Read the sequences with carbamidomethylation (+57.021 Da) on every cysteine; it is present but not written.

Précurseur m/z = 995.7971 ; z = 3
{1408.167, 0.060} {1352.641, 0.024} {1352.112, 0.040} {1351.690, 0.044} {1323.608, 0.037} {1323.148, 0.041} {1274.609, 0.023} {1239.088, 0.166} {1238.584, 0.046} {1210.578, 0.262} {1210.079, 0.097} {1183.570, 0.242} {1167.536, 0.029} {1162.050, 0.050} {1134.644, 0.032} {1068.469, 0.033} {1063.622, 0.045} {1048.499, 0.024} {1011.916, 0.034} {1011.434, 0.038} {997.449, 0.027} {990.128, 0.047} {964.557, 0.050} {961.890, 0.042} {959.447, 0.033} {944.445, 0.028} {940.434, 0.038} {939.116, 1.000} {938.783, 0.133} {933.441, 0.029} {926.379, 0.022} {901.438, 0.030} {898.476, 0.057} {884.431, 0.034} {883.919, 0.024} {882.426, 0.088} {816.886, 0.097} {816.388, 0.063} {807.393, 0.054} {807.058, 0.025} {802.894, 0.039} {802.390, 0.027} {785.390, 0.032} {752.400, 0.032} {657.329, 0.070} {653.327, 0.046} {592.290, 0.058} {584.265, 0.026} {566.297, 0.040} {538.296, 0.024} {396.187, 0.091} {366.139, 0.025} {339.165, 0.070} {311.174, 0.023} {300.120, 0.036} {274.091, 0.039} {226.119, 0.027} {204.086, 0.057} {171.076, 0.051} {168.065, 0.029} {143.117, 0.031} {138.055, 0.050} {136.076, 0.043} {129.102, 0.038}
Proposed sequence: GVYYDENCDRDNVNHAVLVVGYGTQK
Estimated probability: 0.60
Fragment assignments:
{1408.167, 0.060}(unknown) {1352.641, 0.024}(unknown) {1352.112, 0.040}(unknown) {1351.690, 0.044}(unknown) {1323.608, 0.037}(unknown) {1323.148, 0.041}(unknown) {1274.609, 0.023}(unknown) {1239.088, 0.166}(unknown) {1238.584, 0.046}(unknown) {1210.578, 0.262}(unknown) {1210.079, 0.097}(unknown) {1183.570, 0.242}(unknown) {1167.536, 0.029}(unknown) {1162.050, 0.050}(unknown) {1134.644, 0.032}(y(11)) {1068.469, 0.033}(unknown) {1063.622, 0.045}(y(10)) {1048.499, 0.024}(unknown) {1011.916, 0.034}(unknown) {1011.434, 0.038}(b(17)++) {997.449, 0.027}(unknown) {990.128, 0.047}(precursor-NH3+++) {964.557, 0.050}(y(9)) {961.890, 0.042}(b(16)++) {959.447, 0.033}(unknown) {944.445, 0.028}(unknown) {940.434, 0.038}(unknown) {939.116, 1.000}(unknown) {938.783, 0.133}(unknown) {933.441, 0.029}(unknown) {926.379, 0.022}(b(15)++) {901.438, 0.030}(unknown) {898.476, 0.057}(unknown) {884.431, 0.034}(unknown) {883.919, 0.024}(unknown) {882.426, 0.088}(unknown) {816.886, 0.097}(unknown) {816.388, 0.063}(unknown) {807.393, 0.054}(unknown) {807.058, 0.025}(unknown) {802.894, 0.039}(unknown) {802.390, 0.027}(unknown) {785.390, 0.032}(unknown) {752.400, 0.032}(y(7)) {657.329, 0.070}(unknown) {653.327, 0.046}(y(6)) {592.290, 0.058}(unknown) {584.265, 0.026}(unknown) {566.297, 0.040}(unknown) {538.296, 0.024}(unknown) {396.187, 0.091}(unknown) {366.139, 0.025}(unknown) {339.165, 0.070}(unknown) {311.174, 0.023}(unknown) {300.120, 0.036}(unknown) {274.091, 0.039}(unknown) {226.119, 0.027}(unknown) {204.086, 0.057}(unknown) {171.076, 0.051}(unknown) {168.065, 0.029}(unknown) {143.117, 0.031}(unknown) {138.055, 0.050}(unknown) {136.076, 0.043}(imm Y) {129.102, 0.038}(a(2))

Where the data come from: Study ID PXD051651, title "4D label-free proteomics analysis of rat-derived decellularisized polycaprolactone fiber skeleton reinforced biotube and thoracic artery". Sample organism: Rattus norvegicus. Sample conditions: material: decellularized polycaprolactone fiber reinforced biotube. The digest was prepared with trypsin. Mass spectrometer Orbitrap Fusion, fragmentation HCD.